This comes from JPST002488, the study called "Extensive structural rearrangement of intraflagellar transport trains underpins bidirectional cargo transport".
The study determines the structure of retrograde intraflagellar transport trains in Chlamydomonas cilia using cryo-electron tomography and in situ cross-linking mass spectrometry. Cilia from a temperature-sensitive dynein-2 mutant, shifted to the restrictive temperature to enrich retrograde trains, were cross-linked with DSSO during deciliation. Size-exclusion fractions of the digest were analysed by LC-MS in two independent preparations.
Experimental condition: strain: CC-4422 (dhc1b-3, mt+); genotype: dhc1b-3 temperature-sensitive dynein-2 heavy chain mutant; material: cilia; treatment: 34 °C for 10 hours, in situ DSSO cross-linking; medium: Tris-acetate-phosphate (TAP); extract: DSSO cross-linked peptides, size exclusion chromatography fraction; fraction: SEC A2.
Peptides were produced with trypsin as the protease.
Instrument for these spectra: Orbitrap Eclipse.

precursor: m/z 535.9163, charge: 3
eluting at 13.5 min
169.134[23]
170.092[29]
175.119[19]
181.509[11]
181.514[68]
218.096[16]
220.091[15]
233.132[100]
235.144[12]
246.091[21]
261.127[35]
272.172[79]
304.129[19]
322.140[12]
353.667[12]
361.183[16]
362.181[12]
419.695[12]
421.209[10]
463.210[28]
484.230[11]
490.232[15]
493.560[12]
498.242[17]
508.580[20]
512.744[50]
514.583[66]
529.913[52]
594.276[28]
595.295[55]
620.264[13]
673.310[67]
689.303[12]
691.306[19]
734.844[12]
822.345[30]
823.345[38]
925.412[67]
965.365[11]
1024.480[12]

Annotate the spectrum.
ion	m/z
y1 +R	175.119
y3 +AD	361.183
y4 +H	498.242
y5 +P	595.295
y6++ +Q	362.181
y7++ +D	419.695
y8 +S	925.412
y8++	463.210
y9 +V	1024.480
y9++	512.744
y10++ +Y	594.276
y12++ +GT	673.310
b2 +M[Oxidation]L	261.127
y6-NH3++	353.667
a2	233.132
precursor-CH4SO+++	514.583
precursor-H2O+++	529.913
internal GTY-H2O	304.129
internal GTY	322.140
internal GTYV	421.209

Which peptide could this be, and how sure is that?
- M[Oxidation]LGTYVSDQPHADR, high

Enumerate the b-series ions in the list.
b2.

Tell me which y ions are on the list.
y1, y3, y4, y5, y6, y7, y8, y9, y10 and y12.

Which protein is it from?
Uncharacterized protein (CHLRE_02g144450v5, A8J0T8), residues 136 to 149.